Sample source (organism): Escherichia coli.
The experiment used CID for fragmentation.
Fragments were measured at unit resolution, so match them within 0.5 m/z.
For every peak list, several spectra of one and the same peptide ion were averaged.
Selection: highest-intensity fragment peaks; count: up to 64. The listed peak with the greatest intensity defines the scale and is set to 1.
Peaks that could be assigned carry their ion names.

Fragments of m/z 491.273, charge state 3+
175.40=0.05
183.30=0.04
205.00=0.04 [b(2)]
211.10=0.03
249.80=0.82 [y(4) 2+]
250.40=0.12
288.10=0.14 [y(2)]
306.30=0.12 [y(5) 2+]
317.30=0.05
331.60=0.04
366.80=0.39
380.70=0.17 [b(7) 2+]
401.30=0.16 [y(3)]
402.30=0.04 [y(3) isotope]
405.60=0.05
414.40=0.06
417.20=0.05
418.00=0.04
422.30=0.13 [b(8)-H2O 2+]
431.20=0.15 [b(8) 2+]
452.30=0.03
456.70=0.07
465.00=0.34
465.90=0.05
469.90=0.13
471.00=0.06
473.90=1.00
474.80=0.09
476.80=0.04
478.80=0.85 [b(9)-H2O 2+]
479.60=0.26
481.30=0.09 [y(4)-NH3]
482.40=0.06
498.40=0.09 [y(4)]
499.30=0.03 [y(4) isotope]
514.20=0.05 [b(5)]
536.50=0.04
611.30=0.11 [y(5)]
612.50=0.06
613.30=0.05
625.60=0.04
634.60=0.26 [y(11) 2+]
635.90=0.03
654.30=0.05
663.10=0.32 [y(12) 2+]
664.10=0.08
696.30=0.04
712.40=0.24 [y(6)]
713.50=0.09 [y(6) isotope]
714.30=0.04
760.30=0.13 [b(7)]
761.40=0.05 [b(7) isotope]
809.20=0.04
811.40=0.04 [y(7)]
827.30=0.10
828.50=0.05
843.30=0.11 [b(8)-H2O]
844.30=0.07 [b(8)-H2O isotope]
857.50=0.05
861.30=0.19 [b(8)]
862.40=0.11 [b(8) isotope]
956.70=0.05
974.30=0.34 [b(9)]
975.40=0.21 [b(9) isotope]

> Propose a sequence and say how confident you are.
FGGDHFVTLPLLR - 0.99